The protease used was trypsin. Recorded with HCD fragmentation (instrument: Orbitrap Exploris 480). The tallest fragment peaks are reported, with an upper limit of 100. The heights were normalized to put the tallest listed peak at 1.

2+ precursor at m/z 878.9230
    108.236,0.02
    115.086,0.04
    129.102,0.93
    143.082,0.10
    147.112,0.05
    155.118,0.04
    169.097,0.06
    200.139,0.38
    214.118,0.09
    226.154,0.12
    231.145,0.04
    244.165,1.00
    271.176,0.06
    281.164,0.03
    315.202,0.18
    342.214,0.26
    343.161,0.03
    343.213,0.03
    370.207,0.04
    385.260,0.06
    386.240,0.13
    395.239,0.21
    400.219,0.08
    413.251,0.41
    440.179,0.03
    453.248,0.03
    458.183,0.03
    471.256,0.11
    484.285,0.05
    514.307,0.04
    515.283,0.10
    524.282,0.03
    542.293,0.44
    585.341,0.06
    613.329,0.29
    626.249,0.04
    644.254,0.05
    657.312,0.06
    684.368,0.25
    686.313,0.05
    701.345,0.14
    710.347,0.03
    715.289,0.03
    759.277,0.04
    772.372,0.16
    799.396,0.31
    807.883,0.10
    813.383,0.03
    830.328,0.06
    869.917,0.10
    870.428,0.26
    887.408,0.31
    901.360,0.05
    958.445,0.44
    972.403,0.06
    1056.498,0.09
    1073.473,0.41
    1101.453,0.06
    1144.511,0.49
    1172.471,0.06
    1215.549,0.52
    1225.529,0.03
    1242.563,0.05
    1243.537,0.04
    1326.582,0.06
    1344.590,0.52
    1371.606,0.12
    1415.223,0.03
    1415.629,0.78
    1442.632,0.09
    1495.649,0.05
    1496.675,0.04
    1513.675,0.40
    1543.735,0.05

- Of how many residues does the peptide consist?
  Length: 19 residues.

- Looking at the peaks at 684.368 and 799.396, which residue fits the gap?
  Gap: 115.028 | Match: aspartate (D) | Residue mass: 115.027

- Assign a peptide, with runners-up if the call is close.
  1) AAAKAEAADAGEGEEAAPK (99%)

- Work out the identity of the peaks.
  147.112 y1; 244.165 y2; 315.202 y3; 386.240 y4; 515.283 y5; 701.345 y7; 887.408 y9; 958.445 y10; 1073.473 y11; 1144.511 y12; 1215.549 y13; 1344.590 y14; 1415.629 y15; 1543.735 y16; 772.372 y16++; 807.883 y17++; 143.082 b2; 214.118 b3; 342.214 b4; 413.251 b5; 542.293 b6; 613.329 b7; 684.368 b8; 799.396 b9; 870.428 b10; 1056.498 b12; 1242.563 b14; 1371.606 b15; 686.313 b15++; 1442.632 b16; 1513.675 b17; 129.102 y1-H2O; 226.154 y2-H2O; 1326.582 y14-H2O; 395.239 b5-H2O; 524.282 b6-H2O; 1225.529 b14-NH3; 1495.649 b17-H2O; 115.086 a2; 869.917 parent-H2O++; 169.097 int. AP; 200.139 int. AK; 271.176 int. AAK; 343.161 int. AEAA; 400.219 int. AKAE

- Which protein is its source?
  Trigger factor (tig, Q1MHK9, Rhizobium johnstonii), residues 461 to 479; the same sequence is also encoded elsewhere (other genes: 1).

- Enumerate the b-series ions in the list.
  b2, b3, b4, b5, b6, b7, b8, b9, b10, b12, b14, b15, b16 and b17.